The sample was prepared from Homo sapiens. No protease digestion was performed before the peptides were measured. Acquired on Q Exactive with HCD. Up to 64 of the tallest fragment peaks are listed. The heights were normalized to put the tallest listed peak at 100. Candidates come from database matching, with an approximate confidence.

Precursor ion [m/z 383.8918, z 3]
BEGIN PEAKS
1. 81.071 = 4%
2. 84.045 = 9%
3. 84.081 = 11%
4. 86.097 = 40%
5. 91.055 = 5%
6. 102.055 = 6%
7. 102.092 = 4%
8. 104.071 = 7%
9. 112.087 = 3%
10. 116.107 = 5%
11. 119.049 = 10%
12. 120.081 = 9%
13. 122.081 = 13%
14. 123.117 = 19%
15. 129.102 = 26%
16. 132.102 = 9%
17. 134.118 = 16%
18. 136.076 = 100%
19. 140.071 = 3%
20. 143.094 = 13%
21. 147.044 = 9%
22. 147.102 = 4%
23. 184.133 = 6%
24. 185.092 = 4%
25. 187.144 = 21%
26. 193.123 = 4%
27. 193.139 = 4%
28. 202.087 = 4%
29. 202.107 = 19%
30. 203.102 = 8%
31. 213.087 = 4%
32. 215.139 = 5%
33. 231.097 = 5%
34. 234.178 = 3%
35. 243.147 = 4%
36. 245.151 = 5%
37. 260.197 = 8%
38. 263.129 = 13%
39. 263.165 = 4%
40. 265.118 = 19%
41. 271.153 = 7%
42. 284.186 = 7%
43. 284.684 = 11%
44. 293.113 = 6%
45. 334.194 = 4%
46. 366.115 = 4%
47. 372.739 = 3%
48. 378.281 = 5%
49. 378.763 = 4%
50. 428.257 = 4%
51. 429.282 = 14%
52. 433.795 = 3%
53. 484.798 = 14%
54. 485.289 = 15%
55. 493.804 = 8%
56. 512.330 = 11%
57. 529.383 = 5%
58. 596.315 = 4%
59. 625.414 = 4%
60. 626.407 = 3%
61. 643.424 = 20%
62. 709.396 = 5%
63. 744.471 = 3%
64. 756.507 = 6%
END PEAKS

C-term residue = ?
Leucine or isoleucine, written L/I.

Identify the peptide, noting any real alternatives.
YETINRIKL
Assignment confidence: secure

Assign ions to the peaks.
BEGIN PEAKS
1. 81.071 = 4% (?)
2. 84.045 = 9% (Imm-E-H2O)
3. 84.081 = 11% (Imm-K-NH3)
4. 86.097 = 40% (Imm-L/I)
5. 91.055 = 5% (?)
6. 102.055 = 6% (Imm-E)
7. 102.092 = 4% (?)
8. 104.071 = 7% (?)
9. 112.087 = 3% (Imm-R-NH3)
10. 116.107 = 5% (?)
11. 119.049 = 10% (?)
12. 120.081 = 9% (?)
13. 122.081 = 13% (?)
14. 123.117 = 19% (?)
15. 129.102 = 26% (?)
16. 132.102 = 9% (y1)
17. 134.118 = 16% (?)
18. 136.076 = 100% (Imm-Y)
19. 140.071 = 3% (?)
20. 143.094 = 13% (?)
21. 147.044 = 9% (?)
22. 147.102 = 4% (?)
23. 184.133 = 6% (?)
24. 185.092 = 4% (?)
25. 187.144 = 21% (y3²⁺)
26. 193.123 = 4% (?)
27. 193.139 = 4% (?)
28. 202.087 = 4% (?)
29. 202.107 = 19% (?)
30. 203.102 = 8% (ET-CO internal)
31. 213.087 = 4% (ET-H2O internal)
32. 215.139 = 5% (TI internal)
33. 231.097 = 5% (ET internal)
34. 234.178 = 3% (?)
35. 243.147 = 4% (?)
36. 245.151 = 5% (?)
37. 260.197 = 8% (y2)
38. 263.129 = 13% (?)
39. 263.165 = 4% (?)
40. 265.118 = 19% (a2)
41. 271.153 = 7% (NR internal)
42. 284.186 = 7% (?)
43. 284.684 = 11% (?)
44. 293.113 = 6% (b2)
45. 334.194 = 4% (?)
46. 366.115 = 4% (?)
47. 372.739 = 3% (?)
48. 378.281 = 5% (?)
49. 378.763 = 4% (?)
50. 428.257 = 4% (?)
51. 429.282 = 14% (y7²⁺)
52. 433.795 = 3% (?)
53. 484.798 = 14% (y8-H2O²⁺)
54. 485.289 = 15% (y8-NH3²⁺)
55. 493.804 = 8% (y8²⁺)
56. 512.330 = 11% (NRIK internal)
57. 529.383 = 5% (y4)
58. 596.315 = 4% (?)
59. 625.414 = 4% (?)
60. 626.407 = 3% (?)
61. 643.424 = 20% (y5)
62. 709.396 = 5% (?)
63. 744.471 = 3% (?)
64. 756.507 = 6% (y6)
END PEAKS

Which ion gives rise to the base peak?
The peak at m/z 136.076 belongs to Imm-Y, i.e. the immonium ion of tyrosine.

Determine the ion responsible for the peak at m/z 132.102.
What appears at m/z 132.102 is y1, namely the last residue (L), charge 1+.